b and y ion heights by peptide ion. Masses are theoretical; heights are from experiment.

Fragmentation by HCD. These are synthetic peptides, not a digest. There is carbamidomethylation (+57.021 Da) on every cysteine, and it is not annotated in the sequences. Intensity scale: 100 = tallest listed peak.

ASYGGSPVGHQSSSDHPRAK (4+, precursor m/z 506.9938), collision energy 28
147.113[2] y1
159.076[14] b2
304.685[13] y5^2+
436.213[1] y12^3+
469.236[1] y13^3+
471.304[13] y4
492.746[2] y9^2+
501.587[53] y14^3+
530.597[11] y15^3+
549.605[17] y16^3+
556.776[4] y10^2+
568.612[100] y17^3+
608.363[8] y5
622.966[47] y18^3+
625.305[7] y11^2+
651.977[7] y19^3+
653.816[19] y12^2+
703.350[6] y13^2+
751.877[43] y14^2+
795.393[3] y15^2+
823.903[7] y16^2+
852.414[20] y17^2+
984.486[1] y9
1112.544[1] y10

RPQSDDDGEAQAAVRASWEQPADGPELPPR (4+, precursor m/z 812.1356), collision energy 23
175.119[19] y1
272.172[13] y2
369.224[39] y3
482.309[12] y4
524.775[62] y10^2+
536.221[11] b10^2+
584.279[13] b5
600.250[22] b11^2+
671.287[24] b13^2+
708.404[22] y6
765.425[21] y7
789.881[28] y14^2+
792.396[17] y22^3+
834.390[11] b16^2+
880.452[31] y8
970.946[29] b18^2+
1024.021[14] y19^2+
1035.467[52] b19^2+
1048.542[54] y10
1099.496[100] b20^2+
1269.566[15] b24^2+

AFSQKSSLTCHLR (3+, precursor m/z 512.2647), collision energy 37
175.119[100] y1
219.113[56] b2
288.203[30] y2
293.150[21] y4^2+
425.262[29] y3
551.295[57] y9^2+
585.293[71] y4
658.841[22] y11^2+
686.340[82] y5
886.456[27] y7
973.488[97] y8
1101.583[32] y9

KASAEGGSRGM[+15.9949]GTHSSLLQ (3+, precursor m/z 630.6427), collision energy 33
147.076[100] y1
200.139[7] b2
244.129[2] b5^2+
260.160[39] y2
287.171[2] b3
358.208[3] b4
373.245[1] y3
487.251[3] b5
547.309[1] y5
603.780[6] b13^2+
672.310[13] b14^2+
673.828[2] y13^2+
702.338[8] y14^2+
715.826[8] b15^2+
759.342[21] b16^2+
766.860[2] y15^2+
802.378[14] y16^2+
815.884[20] b17^2+
844.427[1] b9
845.894[7] y17^2+
872.426[10] b18^2+
881.413[4] y18^2+

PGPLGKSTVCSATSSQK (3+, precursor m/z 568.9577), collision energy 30
147.113[25] y1
155.081[39] b2
252.134[7] b3
362.203[13] y3
365.218[19] b4
369.711[5] b8^2+
422.240[5] b5
434.695[15] y8^2+
449.235[14] y4
542.776[7] b11^2+
621.320[17] y6
670.827[38] y13^2+
708.352[44] y7
727.369[31] y14^2+
775.896[59] y15^2+
804.406[100] y16^2+
868.383[48] y8
967.451[8] y9
1155.531[14] y11

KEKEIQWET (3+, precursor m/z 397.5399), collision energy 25
120.066[100] y1
258.145[4] b2
314.687[3] b5^2+
378.716[10] b6^2+
471.756[21] b7^2+
515.282[6] b4
536.277[23] b8^2+
628.366[7] b5
756.425[23] b6
942.504[11] b7